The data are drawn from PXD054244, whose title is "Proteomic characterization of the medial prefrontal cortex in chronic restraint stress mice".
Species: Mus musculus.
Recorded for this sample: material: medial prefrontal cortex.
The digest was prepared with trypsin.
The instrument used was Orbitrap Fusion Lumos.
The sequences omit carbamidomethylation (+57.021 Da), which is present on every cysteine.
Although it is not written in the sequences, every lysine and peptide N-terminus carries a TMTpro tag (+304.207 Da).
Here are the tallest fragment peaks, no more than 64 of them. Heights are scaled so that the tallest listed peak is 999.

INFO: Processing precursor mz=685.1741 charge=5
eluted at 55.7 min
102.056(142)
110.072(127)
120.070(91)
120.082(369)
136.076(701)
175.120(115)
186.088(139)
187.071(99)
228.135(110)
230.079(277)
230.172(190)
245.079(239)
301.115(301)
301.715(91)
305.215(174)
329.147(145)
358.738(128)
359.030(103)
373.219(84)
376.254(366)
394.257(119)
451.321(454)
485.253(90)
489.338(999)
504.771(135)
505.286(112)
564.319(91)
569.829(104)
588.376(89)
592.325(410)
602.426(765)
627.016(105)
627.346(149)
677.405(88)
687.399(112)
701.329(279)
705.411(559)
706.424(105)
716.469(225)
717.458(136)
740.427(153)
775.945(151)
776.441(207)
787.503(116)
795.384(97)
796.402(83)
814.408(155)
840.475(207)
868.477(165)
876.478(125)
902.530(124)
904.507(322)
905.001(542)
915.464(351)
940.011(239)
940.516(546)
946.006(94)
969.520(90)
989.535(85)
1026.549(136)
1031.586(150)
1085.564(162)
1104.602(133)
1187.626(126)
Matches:
* ALINADELANDVAGAEALLDRHQEHK (prob. 0.99)
Mods: only the fixed ones
Chemical formula: C135[13C]14H243N39[15N]4O48
Monoisotopic mass: 3420.8247 Da
Precursor mass error: +2.8 ppm
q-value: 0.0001
Protein match: Spectrin alpha chain, non-erythrocytic 1 (Sptan1, P16546)
Residues: 382-407
Protein's organism: Mus musculus
Stretches of unproven order: L8-D11, G14-A15, R21-E24
Peak annotations: 451.321: y1 +K; 588.376: y2 +H; 569.829: y6++; 627.346: y7++ +D; 740.427: y9++ +LL; 775.945: y10++ +A; 840.475: y11++ +E; 904.507: y13++ +GA; 940.011: y14++ +A; 627.016: y14+++; 989.535: y15++ +V; 376.254: b1 +A; 489.338: b2 +L; 602.426: b3 +I; 716.469: b4 +N; 787.503: b5 +A; 902.530: b6 +D; 1031.586: b7 +E; 1187.626: y19-NH3++; 228.135: internal VAG; 301.115: internal NAD; 329.147: internal NDV; 102.056: immonium E; 110.072: immonium H; 305.215: intact tag; 776.441: y10++ isotope; 905.001: y13++ isotope
Probably co-isolated: EASIYTGITLSEYFR, charge 3, m/z 685.37; its peaks: 175.120: y1; 485.253: y3; 701.329: y5; 705.411: b4; 868.477: b5; 915.464: y7; 1026.549: b7; 1085.564: y9